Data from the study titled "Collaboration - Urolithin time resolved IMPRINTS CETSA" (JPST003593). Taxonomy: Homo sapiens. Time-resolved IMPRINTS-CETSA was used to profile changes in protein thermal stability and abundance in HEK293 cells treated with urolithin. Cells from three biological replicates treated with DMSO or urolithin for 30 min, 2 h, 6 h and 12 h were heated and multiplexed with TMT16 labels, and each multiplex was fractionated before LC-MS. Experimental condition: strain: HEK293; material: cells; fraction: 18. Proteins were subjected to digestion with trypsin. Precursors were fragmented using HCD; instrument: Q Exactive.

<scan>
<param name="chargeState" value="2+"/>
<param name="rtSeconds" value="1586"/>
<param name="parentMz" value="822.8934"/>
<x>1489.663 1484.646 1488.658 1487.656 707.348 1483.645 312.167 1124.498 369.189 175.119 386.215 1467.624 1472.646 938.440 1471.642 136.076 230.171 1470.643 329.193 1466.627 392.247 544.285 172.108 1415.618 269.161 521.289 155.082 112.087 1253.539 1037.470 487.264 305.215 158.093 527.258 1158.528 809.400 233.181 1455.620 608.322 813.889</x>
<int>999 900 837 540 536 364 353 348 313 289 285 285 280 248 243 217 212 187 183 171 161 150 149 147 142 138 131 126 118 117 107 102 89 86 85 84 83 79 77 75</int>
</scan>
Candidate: (tmtpro)-SESGGSEYGTGPGR (0.99)
Precursor error: +0.6 ppm
Intensity explained: 44%
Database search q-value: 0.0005
Organism: Homo sapiens
Neutral mass: 1643.772 Da
Residues whose order the peaks leave open: G4-S6, P12-G13
What each peak is: imm. R-17 (112.087), imm. Y (136.076), int. GP (155.082), y1-17 (158.093), y1 (175.119), cleaved tag (305.215), y3-17 (312.167), y3 (329.193), y4-17 (369.189), y4 (386.215), b1 (392.247), y5 (487.264), b2 (521.289), y6-17 (527.258), y6 (544.285), b3 (608.322), y7 (707.348), b6 (809.400), precursor-18^2 (813.889), b7 (938.440), y11 (1037.470), y12 (1124.498), b9 (1158.528), y13 (1253.539)